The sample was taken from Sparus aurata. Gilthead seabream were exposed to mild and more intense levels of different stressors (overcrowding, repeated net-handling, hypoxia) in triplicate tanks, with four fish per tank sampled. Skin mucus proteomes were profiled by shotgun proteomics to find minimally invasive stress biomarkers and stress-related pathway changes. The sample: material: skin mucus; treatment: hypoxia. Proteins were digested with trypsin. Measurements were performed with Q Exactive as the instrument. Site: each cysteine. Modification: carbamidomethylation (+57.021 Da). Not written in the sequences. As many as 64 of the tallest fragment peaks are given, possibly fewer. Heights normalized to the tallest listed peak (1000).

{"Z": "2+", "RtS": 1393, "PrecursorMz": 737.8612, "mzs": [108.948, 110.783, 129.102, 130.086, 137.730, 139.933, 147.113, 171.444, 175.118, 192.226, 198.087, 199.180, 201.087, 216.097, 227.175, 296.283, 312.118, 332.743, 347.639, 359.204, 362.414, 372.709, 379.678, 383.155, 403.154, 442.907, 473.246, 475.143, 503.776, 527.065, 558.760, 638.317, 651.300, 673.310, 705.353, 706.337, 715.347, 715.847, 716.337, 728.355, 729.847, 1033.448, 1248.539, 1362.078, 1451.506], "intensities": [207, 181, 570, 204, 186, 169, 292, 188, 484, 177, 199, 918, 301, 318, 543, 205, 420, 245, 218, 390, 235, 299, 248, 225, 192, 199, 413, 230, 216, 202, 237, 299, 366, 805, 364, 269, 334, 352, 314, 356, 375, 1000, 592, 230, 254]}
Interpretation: LLSQSTEQDNPSR
Confidence in the match: 99%
Mass error: +1.3 ppm
Explained intensity: 31%
Backbone bonds with an ion: 6 of 12
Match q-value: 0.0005
Protein: E3 ubiquitin-protein ligase MIB2 (MIB2, A0A671UWD9)
Residues: 483-495
Species: Sparus aurata
Precursor neutral mass: 1473.708 Da
Assignments: 1033.45 [y9]; 199.18 [a2]; 1248.54 [y11]; 227.18 [b2]; 175.12 [y1]; 473.25 [y4]; 359.20 [y3]; 716.34 [y6]